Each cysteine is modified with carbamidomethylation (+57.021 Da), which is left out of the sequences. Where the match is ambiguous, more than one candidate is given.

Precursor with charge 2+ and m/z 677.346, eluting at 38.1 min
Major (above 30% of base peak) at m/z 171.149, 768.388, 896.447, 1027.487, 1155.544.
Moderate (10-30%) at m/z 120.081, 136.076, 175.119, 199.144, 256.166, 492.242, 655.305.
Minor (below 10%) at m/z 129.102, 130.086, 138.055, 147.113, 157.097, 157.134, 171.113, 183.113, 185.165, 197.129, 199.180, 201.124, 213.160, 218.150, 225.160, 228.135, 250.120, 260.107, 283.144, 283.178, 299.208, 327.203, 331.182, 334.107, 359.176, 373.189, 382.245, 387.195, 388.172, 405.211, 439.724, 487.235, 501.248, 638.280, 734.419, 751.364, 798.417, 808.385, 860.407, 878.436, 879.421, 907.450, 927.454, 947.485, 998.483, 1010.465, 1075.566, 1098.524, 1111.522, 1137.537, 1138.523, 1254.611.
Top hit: VVGAMQLYSTER
ID confidence: 0.99
PTMs: none; Matched intensity: 83%; Bond coverage: 10 of 11; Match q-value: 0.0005; Observed mass: 1352.677 Da
Peak assignments: 129.102 (int(VG-28)), 136.076 (Y immonium), 157.097 (int(VG)), 171.149 (a2), 175.119 (y1), 199.144 (b2), 228.135 (int(VGA)), 256.166 (b3), 260.107 (int(MQ)), 299.208 (a4), 327.203 (b4), 359.176 (int(VGAM)), 373.189 (int(MQL)), 387.195 (y3-18), 405.211 (y3), 439.724 (y7-18^2+), 492.242 (y4), 638.280 (y5-17), 655.305 (y5), 751.364 (y6-17), 768.388 (y6), 878.436 (y7-18), 879.421 (y7-17), 896.447 (y7), 1010.465 (y8-17), 1027.487 (y8), 1098.524 (y9), 1137.537 (y10-18), 1138.523 (y10-17), 1155.544 (y10), 1254.611 (y11)

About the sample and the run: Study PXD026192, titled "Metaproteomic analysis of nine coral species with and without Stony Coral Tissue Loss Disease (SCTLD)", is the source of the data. Sample conditions: organism: Meandrina meandrites; material: coral nubbin (tissue with skeleton). Enzymatic digestion was performed using trypsin. Measurements were performed with Orbitrap Fusion Lumos as the instrument.